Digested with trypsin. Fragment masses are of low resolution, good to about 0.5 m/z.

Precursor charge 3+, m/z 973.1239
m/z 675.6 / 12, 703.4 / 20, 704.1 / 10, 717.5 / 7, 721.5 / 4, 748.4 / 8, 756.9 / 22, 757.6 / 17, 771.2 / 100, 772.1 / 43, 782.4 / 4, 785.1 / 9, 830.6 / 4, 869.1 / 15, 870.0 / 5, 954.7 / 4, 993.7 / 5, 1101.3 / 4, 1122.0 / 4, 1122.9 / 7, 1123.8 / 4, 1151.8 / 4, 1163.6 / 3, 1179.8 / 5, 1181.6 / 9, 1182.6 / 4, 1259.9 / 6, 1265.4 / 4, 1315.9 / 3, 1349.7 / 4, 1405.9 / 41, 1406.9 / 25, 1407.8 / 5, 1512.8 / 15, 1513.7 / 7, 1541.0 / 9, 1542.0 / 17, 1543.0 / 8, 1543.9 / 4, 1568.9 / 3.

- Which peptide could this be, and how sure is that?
  EAGAAPC[Carbamidomethyl]HC[Carbamidomethyl]LNPAYPEGEYLTNLTLR
Assignment confidence: firm

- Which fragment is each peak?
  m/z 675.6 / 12 [b13²⁺], 703.4 / 20 [y12²⁺], 704.1 / 10 [?], 717.5 / 7 [y6], 721.5 / 4 [?], 748.4 / 8 [?], 756.9 / 22 [b14²⁺], 757.6 / 17 [?], 771.2 / 100 [?], 772.1 / 43 [?], 782.4 / 4 [?], 785.1 / 9 [y13²⁺], 830.6 / 4 [y7], 869.1 / 15 [y15²⁺], 870.0 / 5 [?], 954.7 / 4 [?], 993.7 / 5 [y8], 1101.3 / 4 [b20²⁺], 1122.0 / 4 [?], 1122.9 / 7 [?], 1123.8 / 4 [?], 1151.8 / 4 [b21²⁺], 1163.6 / 3 [b11-H2O], 1179.8 / 5 [y10], 1181.6 / 9 [b11], 1182.6 / 4 [b11 isotope], 1259.9 / 6 [y21²⁺], 1265.4 / 4 [b23²⁺], 1315.9 / 3 [b24²⁺], 1349.7 / 4 [b13], 1405.9 / 41 [y12], 1406.9 / 25 [y12 isotope], 1407.8 / 5 [?], 1512.8 / 15 [b14], 1513.7 / 7 [b14 isotope], 1541.0 / 9 [?], 1542.0 / 17 [?], 1543.0 / 8 [?], 1543.9 / 4 [?], 1568.9 / 3 [y13].

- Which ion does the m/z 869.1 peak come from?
  What appears at m/z 869.1 is y15²⁺, namely the last 15 residues (PAYPEGEYLTNLTLR), charge 2+.

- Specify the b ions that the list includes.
  b11, b13, b14, b20, b21, b23 and b24.

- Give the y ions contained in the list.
  y6, y7, y8, y10, y12, y13, y15 and y21.

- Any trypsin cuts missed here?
  Missed sites: 0.